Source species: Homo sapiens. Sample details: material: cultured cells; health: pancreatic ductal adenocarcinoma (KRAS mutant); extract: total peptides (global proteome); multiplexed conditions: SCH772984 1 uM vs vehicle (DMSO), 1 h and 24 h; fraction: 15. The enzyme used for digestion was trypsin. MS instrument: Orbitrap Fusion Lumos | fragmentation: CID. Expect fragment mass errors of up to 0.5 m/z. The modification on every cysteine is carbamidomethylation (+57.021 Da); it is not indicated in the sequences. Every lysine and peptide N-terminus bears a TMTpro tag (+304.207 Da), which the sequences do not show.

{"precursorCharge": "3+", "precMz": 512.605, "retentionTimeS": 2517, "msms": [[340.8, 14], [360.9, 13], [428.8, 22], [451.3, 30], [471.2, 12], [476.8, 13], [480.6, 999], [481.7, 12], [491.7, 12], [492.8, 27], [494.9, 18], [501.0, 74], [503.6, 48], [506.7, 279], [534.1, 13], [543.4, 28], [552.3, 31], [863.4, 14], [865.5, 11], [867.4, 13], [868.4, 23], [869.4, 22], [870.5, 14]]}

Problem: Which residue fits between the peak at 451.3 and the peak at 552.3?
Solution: Here the gap is 101.0, a match for threonine (T) with its residue mass of 101.0.

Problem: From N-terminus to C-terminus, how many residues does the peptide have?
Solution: A total of 7 residues.

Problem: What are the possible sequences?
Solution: ECDFQTK
Confidence: strong

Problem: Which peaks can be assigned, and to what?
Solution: y1 +K (451.3), y2 +T (552.3), b4²⁺ (428.8), b5²⁺ +Q (492.8), parent-H2O³⁺ (506.7)

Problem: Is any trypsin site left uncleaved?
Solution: Count: 0.

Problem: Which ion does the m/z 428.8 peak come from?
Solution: m/z 428.8 is identified as b4²⁺, representing the first 4 residues (ECDF), charge 2+.

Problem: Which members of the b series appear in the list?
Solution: b4 and b5.